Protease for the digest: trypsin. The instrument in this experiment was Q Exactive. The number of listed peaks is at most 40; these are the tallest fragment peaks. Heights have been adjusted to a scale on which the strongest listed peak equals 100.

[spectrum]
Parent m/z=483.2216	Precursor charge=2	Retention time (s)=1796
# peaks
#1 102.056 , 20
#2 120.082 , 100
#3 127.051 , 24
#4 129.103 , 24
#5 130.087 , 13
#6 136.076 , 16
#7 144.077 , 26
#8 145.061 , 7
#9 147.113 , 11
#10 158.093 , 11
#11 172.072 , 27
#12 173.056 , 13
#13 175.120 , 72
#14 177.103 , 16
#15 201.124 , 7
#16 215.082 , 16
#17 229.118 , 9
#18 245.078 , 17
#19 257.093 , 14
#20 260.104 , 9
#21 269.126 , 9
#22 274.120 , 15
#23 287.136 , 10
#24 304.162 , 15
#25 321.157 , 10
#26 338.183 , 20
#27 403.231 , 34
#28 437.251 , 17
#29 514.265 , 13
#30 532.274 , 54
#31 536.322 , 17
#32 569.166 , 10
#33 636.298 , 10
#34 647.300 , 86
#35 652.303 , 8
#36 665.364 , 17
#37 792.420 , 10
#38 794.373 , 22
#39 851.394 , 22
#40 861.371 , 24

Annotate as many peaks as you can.
y1: 175.120
y2: 304.162
y3: 403.231
y4: 532.274
y5: 647.300
y6: 794.373
y7: 851.394
b2: 172.072
y1-NH3: 158.093
y2-NH3: 287.136
y4-H2O: 514.265
a2: 144.077
int EV-CO: 201.124
int EV: 229.118
int DE: 245.078
immonium E: 102.056
immonium F: 120.082

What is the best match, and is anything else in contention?
NGFDEVER
Confidence: almost certain, 99%

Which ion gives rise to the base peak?
The peak at m/z 120.082 is immonium F: the immonium ion of phenylalanine.

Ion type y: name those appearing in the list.
y1, y2, y3, y4, y5, y6 and y7.

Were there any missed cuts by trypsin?
It has none.

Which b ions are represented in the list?
b2.